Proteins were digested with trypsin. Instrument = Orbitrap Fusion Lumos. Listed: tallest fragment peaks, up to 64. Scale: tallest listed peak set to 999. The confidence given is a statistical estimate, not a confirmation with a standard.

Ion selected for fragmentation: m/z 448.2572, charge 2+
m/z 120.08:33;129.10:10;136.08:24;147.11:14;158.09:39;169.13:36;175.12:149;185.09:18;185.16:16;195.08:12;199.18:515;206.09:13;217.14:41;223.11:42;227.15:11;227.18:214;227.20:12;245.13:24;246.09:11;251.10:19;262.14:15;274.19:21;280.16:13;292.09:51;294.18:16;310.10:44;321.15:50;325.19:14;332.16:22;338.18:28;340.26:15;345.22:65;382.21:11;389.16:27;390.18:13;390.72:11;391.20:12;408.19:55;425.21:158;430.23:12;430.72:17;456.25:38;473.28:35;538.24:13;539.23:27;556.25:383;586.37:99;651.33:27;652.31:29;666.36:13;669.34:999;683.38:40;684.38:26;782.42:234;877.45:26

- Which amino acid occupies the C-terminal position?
  Arginine, R.

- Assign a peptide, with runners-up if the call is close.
  1. LLLMSYR, secure, 99%

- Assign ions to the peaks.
  136.08 (Imm-Y), 158.09 (y1-NH3), 175.12 (y1), 199.18 (a2), 217.14 (int. LM-CO), 223.11 (int. SY-CO), 227.18 (b2), 245.13 (int. LM), 251.10 (int. SY), 321.15 (y2-NH3), 332.16 (int. LMS), 338.18 (y2), 340.26 (b3), 408.19 (y3-NH3), 425.21 (y3), 538.24 (y4-H2O), 539.23 (y4-NH3), 556.25 (y4), 651.33 (y5-H2O), 652.31 (y5-NH3), 669.34 (y5), 782.42 (y6)

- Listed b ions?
  b2 and b3.

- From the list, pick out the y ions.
  y1, y2, y3, y4, y5 and y6.